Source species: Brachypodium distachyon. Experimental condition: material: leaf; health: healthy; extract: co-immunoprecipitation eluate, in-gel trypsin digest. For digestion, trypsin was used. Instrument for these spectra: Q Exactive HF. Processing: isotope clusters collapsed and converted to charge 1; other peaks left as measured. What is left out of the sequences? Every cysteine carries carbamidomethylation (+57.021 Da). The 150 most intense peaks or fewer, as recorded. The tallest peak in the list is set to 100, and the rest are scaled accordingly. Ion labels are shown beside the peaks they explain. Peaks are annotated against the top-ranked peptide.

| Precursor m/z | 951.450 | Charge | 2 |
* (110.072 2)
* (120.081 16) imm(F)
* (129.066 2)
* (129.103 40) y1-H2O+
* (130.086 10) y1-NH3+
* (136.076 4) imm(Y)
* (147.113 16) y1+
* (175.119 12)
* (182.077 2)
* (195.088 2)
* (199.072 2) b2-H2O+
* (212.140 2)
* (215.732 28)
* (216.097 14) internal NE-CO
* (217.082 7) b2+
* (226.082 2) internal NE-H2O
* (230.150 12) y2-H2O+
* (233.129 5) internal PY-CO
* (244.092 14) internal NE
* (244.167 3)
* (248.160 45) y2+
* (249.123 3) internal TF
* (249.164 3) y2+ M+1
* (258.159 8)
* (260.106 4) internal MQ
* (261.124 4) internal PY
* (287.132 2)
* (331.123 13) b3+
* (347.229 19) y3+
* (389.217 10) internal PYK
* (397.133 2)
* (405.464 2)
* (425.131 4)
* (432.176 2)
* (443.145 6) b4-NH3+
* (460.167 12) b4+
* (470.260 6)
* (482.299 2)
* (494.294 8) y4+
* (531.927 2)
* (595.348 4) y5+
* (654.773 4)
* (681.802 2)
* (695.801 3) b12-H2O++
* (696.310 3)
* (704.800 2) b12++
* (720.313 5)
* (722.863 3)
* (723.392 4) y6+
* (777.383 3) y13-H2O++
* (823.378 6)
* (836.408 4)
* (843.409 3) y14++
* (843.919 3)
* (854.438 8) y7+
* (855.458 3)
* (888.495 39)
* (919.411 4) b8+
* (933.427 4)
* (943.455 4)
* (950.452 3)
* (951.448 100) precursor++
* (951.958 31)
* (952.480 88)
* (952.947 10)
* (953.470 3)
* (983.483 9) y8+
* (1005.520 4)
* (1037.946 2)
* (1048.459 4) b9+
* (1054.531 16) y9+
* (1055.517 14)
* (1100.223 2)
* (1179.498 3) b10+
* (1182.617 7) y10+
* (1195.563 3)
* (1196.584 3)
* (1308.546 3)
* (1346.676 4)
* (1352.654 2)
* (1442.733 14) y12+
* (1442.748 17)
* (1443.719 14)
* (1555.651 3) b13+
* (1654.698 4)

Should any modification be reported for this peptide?
No, none.

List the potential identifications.
TDNEPYKAEMQTFVTK
Estimated confidence: 99%

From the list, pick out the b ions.
b2, b3, b4, b8, b9, b10, b12 and b13.

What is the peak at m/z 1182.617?
m/z 1182.617 corresponds to y10+, i.e. the last 10 residues (KAEMQTFVTK), charge 1+.

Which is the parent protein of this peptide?
Beta-galactosidase (BRADI_4g07990v3, A0A0Q3L2U5), residues 195 to 210.

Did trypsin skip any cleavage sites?
1 left uncut: after K7.